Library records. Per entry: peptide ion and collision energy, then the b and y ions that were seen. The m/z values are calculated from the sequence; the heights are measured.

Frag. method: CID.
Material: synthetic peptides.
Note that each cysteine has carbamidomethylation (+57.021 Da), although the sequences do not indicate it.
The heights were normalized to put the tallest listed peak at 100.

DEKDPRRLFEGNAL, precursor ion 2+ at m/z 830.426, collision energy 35
(317.1819 1) y3
(373.1718 1) b3
(374.2034 1) y4
(449.2305 1) b7^2
(460.2534 1) y8^2
(488.1987 4) b4
(503.2460 1) y5
(538.3040 1) y9^2
(579.3067 1) b9^2
(585.2515 1) b5
(586.8304 100) y10^2
(643.8280 7) b10^2
(644.3439 7) y11^2
(650.3144 1) y6
(672.3387 1) b11^2
(708.3913 7) y12^2
(729.3602 2) b12^2
(741.3526 3) b6
(764.8788 6) b13^2
(772.9126 23) y13^2
(897.4537 1) b7
(919.4996 2) y8
(1010.5378 1) b8
(1075.6007 1) y9
(1157.6062 1) b9
(1172.6534 8) y10
(1286.6488 1) b10
(1287.6804 1) y11
(1415.7754 1) y12
(1528.7502 1) b13

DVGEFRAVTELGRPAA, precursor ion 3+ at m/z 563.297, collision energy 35
(161.0921 1) y2
(215.1026 9) b2
(236.1373 1) y5^2
(258.1448 6) y3
(272.1241 1) b3
(292.6794 3) y6^2
(352.6718 1) b6^2
(357.2007 2) y7^2
(388.1903 1) b7^2
(401.1667 4) b4
(407.7245 15) y8^2
(414.2459 5) y4
(437.7245 28) b8^2
(457.2587 2) y9^2
(471.2674 100) y5
(488.2484 14) b9^2
(492.7773 1) y10^2
(548.2351 1) b5
(552.7697 25) b10^2
(570.8278 3) y11^2
(584.3515 21) y6
(609.3117 53) b11^2
(637.8224 8) b12^2
(644.3621 14) y12^2
(704.3362 2) b6
(708.8834 6) y13^2
(713.3940 11) y7
(715.8730 36) b13^2
(737.3940 87) y14^2
(764.3994 1) b14^2
(775.3734 4) b7
(799.9179 8) b15^2
(814.4418 21) y8
(874.4418 12) b8
(913.5101 1) y9
(975.4894 3) b9
(984.5472 1) y10
(1104.5320 9) b10

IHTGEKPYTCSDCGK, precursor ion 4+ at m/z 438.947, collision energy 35
(147.1128 1) y1
(182.5861 1) y3^2
(204.1343 2) y2
(205.1133 1) b4^2
(240.0996 3) y4^2
(251.1503 3) b2
(255.1414 1) b7^3
(269.6346 2) b5^2
(283.6156 12) y5^2
(309.4959 3) b8^3
(333.6821 17) b6^2
(343.1784 25) b9^3
(352.1979 2) b3
(363.6309 11) y6^2
(364.1649 28) y3
(382.2085 5) b7^2
(396.5220 30) b10^3
(409.2194 2) b4
(414.1548 3) y7^2
(425.5327 22) b11^3
(448.8568 1) y11^3
(463.7402 27) b8^2
(463.8750 27) b12^3
(467.8640 1) y12^3
(479.1919 44) y4
(495.6864 3) y8^2
(501.5465 3) y13^3
(514.2640 56) b9^2
(517.2185 3) b13^3
(536.2256 21) b14^3
(538.2620 4) b5
(544.2128 2) y9^2
(547.2328 3) y14^3
(566.2239 100) y5
(594.2793 41) b10^2
(608.2603 2) y10^2
(637.7953 6) b11^2
(666.3569 1) b6
(672.7816 1) y11^2
(695.3088 3) b12^2
(701.2923 1) y12^2
(726.2545 7) y6
(763.4097 1) b7

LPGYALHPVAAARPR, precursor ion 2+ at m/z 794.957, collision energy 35
(268.1656 1) b3
(272.1717 8) y2
(419.2563 4) y8^2
(425.2345 1) b8^2
(428.2728 3) y3
(431.2289 3) b4
(487.7858 7) y9^2
(499.3099 5) y4
(502.2660 22) b5
(510.2873 2) b10^2
(544.3278 4) y10^2
(545.8058 2) b11^2
(570.3470 11) y5
(579.8464 10) y11^2
(581.3244 5) b12^2
(615.3501 13) b6
(641.3842 14) y6
(659.3749 7) b13^2
(661.3780 12) y12^2
(689.8887 75) y13^2
(707.9013 10) b14^2
(738.4152 31) y14^2
(740.4526 8) y7
(752.4090 81) b7
(837.5054 100) y8
(849.4617 2) b8
(948.5302 8) b9
(974.5643 31) y9
(1019.5673 6) b10
(1087.6483 7) y10
(1090.6044 6) b11
(1158.6854 5) y11
(1161.6415 4) b12
(1317.7427 12) b13
(1321.7488 1) y12
(1378.7703 3) y13
(1414.7954 5) b14

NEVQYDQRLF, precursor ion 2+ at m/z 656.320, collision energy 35
(244.0928 27) b2
(279.1703 9) y2
(343.1612 46) b3
(421.2138 1) y6^2
(435.2714 20) y3
(471.2198 11) b4
(485.2431 3) y7^2
(517.2385 88) b8^2
(534.7773 18) y8^2
(563.3300 24) y4
(573.7805 100) b9^2
(599.2986 4) y9^2
(634.2831 18) b5
(678.3569 32) y5
(749.3101 11) b6
(841.4203 60) y6
(877.3687 7) b7
(969.4789 69) y7
(1033.4697 20) b8
(1068.5472 37) y8
(1146.5538 4) b9
(1197.5898 1) y9

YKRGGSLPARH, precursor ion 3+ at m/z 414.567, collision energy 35
(156.0768 4) y1
(192.1111 1) y3^2
(224.6370 1) b3^2
(240.6375 56) y4^2
(253.1477 1) b4^2
(281.6584 1) b5^2
(292.1656 1) b2
(297.1795 3) y5^2
(312.1779 2) y2
(325.1745 6) b6^2
(340.6956 1) y6^2
(369.2063 59) y7^2
(381.7165 68) b7^2
(383.2150 13) y3
(397.7170 1) y8^2
(430.2429 5) b8^2
(448.2667 1) b3
(465.7614 1) b9^2
(475.7676 4) y9^2
(480.2677 100) y4
(505.2881 1) b4
(539.8151 3) y10^2
(543.8120 18) b10^2
(562.3096 6) b5
(593.3518 1) y5
(649.3416 2) b6
(680.3839 1) y6
(737.4053 1) y7
(762.4257 20) b7
(794.4268 1) y8
(859.4785 1) b8
(930.5156 1) b9